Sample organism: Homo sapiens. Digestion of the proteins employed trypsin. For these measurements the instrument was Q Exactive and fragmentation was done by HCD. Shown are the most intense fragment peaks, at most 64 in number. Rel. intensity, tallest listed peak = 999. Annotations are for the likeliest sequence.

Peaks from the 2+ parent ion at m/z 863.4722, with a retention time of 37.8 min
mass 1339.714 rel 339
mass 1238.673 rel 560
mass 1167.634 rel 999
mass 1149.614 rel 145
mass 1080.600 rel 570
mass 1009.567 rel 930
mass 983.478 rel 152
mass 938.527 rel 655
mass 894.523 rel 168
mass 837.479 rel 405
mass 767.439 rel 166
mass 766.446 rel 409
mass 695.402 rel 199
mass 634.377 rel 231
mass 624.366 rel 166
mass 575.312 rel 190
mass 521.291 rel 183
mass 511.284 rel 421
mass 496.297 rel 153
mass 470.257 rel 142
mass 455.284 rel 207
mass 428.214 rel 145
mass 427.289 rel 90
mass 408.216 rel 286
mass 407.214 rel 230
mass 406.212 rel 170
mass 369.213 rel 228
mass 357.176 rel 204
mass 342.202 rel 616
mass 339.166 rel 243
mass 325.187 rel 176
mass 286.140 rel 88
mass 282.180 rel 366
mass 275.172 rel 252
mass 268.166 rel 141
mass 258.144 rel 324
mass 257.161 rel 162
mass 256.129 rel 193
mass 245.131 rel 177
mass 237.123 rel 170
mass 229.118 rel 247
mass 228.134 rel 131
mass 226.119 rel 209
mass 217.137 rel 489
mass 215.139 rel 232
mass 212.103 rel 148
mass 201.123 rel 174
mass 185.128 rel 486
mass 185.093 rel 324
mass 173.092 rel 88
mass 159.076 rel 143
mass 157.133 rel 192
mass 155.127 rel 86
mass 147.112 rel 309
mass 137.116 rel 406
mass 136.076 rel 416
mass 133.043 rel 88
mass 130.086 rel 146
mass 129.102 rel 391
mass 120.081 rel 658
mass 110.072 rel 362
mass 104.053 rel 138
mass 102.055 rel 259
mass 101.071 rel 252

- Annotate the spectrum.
  y13 (1167.634) | y11 (1009.567) | y10 (938.527) | y12 (1080.600) | y14 (1238.673) | b2 (185.128) | y5 (511.284) | y8 (766.446) | y9 (837.479) | y2 (282.180) | y15 (1339.714) | b4-H2O (369.213) | y7 (695.402) | a2 (157.133) | y13-H2O++ (575.312) | y6 (624.366) | y13-H2O (1149.614) | internal AS (159.076) | b5-H2O (470.257) | b3-H2O (268.166) | internal AT (173.092)

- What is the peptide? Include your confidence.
  1. IATTTASAATAAAIGATPR[+10.0083] (0.99)

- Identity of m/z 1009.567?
  At m/z 1009.567 the ion is y11, which denotes the last 11 residues (ATAAAIGATPR), charge 1+.

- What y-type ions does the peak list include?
  y2, y5, y6, y7, y8, y9, y10, y11, y12, y13, y14 and y15.

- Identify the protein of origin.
  Nuclear mitotic apparatus protein 1 (NUMA1, Q14980), residues 2090 to 2108.